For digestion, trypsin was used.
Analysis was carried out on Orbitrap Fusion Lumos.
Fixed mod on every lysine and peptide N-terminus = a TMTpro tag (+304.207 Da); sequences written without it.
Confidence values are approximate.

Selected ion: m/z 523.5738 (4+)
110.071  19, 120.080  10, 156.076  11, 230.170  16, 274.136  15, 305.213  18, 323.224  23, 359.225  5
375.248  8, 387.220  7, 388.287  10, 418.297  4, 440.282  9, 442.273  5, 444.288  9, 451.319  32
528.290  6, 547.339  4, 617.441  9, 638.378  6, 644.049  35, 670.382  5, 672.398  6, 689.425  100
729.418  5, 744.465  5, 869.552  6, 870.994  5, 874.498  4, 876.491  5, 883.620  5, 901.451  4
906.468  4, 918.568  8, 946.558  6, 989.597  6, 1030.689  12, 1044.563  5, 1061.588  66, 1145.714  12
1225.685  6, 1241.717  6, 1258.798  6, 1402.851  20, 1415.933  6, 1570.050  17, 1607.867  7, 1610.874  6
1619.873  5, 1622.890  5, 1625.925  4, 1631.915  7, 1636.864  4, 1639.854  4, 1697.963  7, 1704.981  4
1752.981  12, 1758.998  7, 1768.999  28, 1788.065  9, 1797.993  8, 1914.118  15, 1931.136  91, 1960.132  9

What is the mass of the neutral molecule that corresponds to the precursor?
First m/z − 1.00728, then × 4: 2090.266 Da.

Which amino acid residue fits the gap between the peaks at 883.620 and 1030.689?
Delta = 147.069; match: phenylalanine (F) (residue mass 147.068).

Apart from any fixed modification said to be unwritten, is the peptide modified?
No modifications to list.

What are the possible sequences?
RIDGSLDFKK
Confidence in the match: very high

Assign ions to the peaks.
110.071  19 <unassigned>, 120.080  10 <immonium F>, 156.076  11 <unassigned>, 230.170  16 <unassigned>, 274.136  15 <unassigned>, 305.213  18 <intact tag>, 323.224  23 <unassigned>, 359.225  5 <unassigned>
375.248  8 <unassigned>, 387.220  7 <unassigned>, 388.287  10 <unassigned>, 418.297  4 <unassigned>, 440.282  9 <unassigned>, 442.273  5 <unassigned>, 444.288  9 <unassigned>, 451.319  32 <y1>
528.290  6 <unassigned>, 547.339  4 <unassigned>, 617.441  9 <unassigned>, 638.378  6 <unassigned>, 644.049  35 <unassigned>, 670.382  5 <unassigned>, 672.398  6 <b3-NH3>, 689.425  100 <b3>
729.418  5 <b4-NH3>, 744.465  5 <unassigned>, 869.552  6 <unassigned>, 870.994  5 <unassigned>, 874.498  4 <unassigned>, 876.491  5 <unassigned>, 883.620  5 <y2>, 901.451  4 <unassigned>
906.468  4 <unassigned>, 918.568  8 <a6>, 946.558  6 <b6>, 989.597  6 <unassigned>, 1030.689  12 <y3>, 1044.563  5 <b7-NH3>, 1061.588  66 <b7>, 1145.714  12 <y4>
1225.685  6 <unassigned>, 1241.717  6 <unassigned>, 1258.798  6 <y5>, 1402.851  20 <y7>, 1415.933  6 <unassigned>, 1570.050  17 <unassigned>, 1607.867  7 <unassigned>, 1610.874  6 <unassigned>
1619.873  5 <unassigned>, 1622.890  5 <unassigned>, 1625.925  4 <unassigned>, 1631.915  7 <unassigned>, 1636.864  4 <unassigned>, 1639.854  4 <unassigned>, 1697.963  7 <unassigned>, 1704.981  4 <unassigned>
1752.981  12 <unassigned>, 1758.998  7 <unassigned>, 1768.999  28 <unassigned>, 1788.065  9 <unassigned>, 1797.993  8 <unassigned>, 1914.118  15 <unassigned>, 1931.136  91 <unassigned>, 1960.132  9 <unassigned>

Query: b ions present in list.
b3, b6 and b7.